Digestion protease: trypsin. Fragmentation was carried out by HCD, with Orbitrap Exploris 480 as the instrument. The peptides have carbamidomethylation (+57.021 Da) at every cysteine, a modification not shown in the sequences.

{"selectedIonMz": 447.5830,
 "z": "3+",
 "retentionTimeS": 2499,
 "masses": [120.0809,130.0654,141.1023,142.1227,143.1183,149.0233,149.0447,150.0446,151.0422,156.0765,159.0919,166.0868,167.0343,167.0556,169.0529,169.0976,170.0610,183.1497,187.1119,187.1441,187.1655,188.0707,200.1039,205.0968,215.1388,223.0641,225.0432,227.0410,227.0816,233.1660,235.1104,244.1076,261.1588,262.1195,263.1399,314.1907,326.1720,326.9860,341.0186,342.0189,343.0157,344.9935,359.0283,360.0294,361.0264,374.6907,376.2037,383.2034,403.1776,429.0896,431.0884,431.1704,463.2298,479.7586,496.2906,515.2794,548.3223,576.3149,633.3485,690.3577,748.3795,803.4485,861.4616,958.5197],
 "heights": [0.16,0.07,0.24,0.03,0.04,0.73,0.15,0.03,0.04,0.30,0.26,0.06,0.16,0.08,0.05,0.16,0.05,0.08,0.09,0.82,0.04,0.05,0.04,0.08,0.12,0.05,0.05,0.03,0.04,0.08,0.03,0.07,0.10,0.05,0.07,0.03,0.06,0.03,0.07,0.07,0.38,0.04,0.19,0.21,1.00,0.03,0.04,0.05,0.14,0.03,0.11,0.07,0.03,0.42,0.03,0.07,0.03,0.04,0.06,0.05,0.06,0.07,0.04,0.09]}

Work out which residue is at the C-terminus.
Residue: histidine (H).

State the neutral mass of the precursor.
The value is 1339.727 Da, the product of (m/z − 1.00728) and 3.

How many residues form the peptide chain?
Residue count: 12.

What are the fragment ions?
156.08 -> y1 +H; 383.20 -> y3 +NL; 496.29 -> y4 +I; 633.35 -> y5 +H; 748.38 -> y6 +D; 374.69 -> y6++; 861.46 -> y7 +L; 479.76 -> y8++ +P; 515.28 -> y9++ +A; 376.20 -> y10+++ +P; 215.14 -> b2 +TL; 187.14 -> a2; 326.17 -> int. PLD; 463.23 -> int. PLDH; 576.31 -> int. PLDHI; 690.36 -> int. PLDHIN

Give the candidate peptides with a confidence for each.
TLPAPLDHINLH
Certainty: firm